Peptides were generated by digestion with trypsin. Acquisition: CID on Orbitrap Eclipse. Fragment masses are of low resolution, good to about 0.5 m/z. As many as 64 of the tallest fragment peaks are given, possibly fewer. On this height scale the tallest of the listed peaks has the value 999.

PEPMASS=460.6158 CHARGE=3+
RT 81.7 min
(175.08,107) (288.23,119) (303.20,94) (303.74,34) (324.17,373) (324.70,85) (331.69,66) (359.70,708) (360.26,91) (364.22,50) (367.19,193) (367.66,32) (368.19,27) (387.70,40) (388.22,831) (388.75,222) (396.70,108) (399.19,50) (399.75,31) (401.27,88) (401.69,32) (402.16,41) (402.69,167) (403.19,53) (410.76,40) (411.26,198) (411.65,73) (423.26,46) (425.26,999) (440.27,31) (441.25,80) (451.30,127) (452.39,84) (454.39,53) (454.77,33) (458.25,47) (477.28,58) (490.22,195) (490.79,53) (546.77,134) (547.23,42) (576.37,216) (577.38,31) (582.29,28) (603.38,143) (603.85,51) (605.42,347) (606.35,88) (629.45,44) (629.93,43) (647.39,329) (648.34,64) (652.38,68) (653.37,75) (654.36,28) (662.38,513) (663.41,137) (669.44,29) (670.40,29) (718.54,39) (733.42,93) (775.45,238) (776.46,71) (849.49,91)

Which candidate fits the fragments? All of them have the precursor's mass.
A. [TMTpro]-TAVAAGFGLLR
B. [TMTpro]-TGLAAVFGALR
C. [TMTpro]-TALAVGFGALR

Answer: A, [TMTpro]-TAVAAGFGLLR. b and y ions that find a matching peak: 17 for A, 11 for B and 6 for C.

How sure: confident, 99%
Assigned peaks:
y1 175.08
y2 288.23
y5^2 303.20
b4^2 324.17
y6^2 331.69
b5^2 359.70
y7^2 367.19
b6^2 388.22
y3 401.27
y8^2 402.69
y4-H2O 440.27
y4-NH3 441.25
y4 458.25
b2 477.28
b8^2 490.22
b9^2 546.77
b3 576.37
b3 isotope 577.38
b10^2 603.38
y5 605.42
y5 isotope 606.35
b4-H2O 629.45
b4 647.39
b4 isotope 648.34
y6 662.38
y6 isotope 663.41
b5 718.54
y7 733.42
b6 775.45
b6 isotope 776.46